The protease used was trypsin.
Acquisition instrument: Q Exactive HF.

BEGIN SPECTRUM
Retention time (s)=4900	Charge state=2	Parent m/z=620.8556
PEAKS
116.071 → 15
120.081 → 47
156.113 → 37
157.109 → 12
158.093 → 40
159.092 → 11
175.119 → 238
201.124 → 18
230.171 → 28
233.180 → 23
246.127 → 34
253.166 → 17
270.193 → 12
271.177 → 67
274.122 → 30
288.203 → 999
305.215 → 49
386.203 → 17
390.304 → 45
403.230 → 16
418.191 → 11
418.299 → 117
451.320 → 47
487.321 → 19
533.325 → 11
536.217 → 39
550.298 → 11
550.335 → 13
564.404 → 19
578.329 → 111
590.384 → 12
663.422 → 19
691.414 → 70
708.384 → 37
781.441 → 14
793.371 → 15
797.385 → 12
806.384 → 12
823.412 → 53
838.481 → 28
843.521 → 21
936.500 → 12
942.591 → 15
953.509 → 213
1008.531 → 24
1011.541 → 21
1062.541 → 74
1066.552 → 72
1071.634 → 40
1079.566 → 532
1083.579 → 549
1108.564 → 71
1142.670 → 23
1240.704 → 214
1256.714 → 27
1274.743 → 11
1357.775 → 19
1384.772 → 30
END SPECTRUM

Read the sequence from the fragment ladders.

Converting the precursor at m/z 620.8556 (2+) to neutral mass gives 1239.697 Da.

From a start of water plus a proton (19.018), the y ions read from the C-terminal end:
y1 175.119: +156.101 = R
y2 288.203: +113.084 = L/I
y3 403.230: +115.027 = D
y4 550.298: +147.068 = F
y6 823.412: +273.114 = a gap that fits C(+57.02) + L/I, or S + W (order open)
From the last y ion to the intact peptide (MH+): 417.29 = L/I with the terminal +304.21

We read the b series from the N-terminus, starting from a proton (1.007):
b1 418.299: +417.292 = L/I with the terminal +304.21
b2 578.329: +160.030 = C(+57.02)
b3 691.414: +113.085 = L/I
b4 838.481: +147.067 = F
b5 953.509: +115.028 = D
The whole peptide (MH+ - H2O) lies 269.18 above the last b ion, matching a gap that fits L/I + R (order open)

The match is the peptide (tmtpro)-IC(cam)IFDIR. Its calculated mass is 1239.697 Da. Telling L from I takes more than these masses.

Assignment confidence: confident, 99%
Assigned peaks:
120.081 → imm F
157.109 → y1-18
158.093 → y1-17
175.119 → y1
246.127 → C(cam)I-28 internal
270.193 → y2-18
271.177 → y2-17
274.122 → C(cam)I internal
288.203 → y2
305.215 → tag ion
386.203 → y3-17
390.304 → a1
403.230 → y3
418.299 → b1
536.217 → C(cam)IFD internal
550.298 → y4
550.335 → a2
578.329 → b2
663.422 → a3
691.414 → b3
806.384 → y6-17
823.412 → y6
838.481 → b4
953.509 → b5
1240.704 → precursor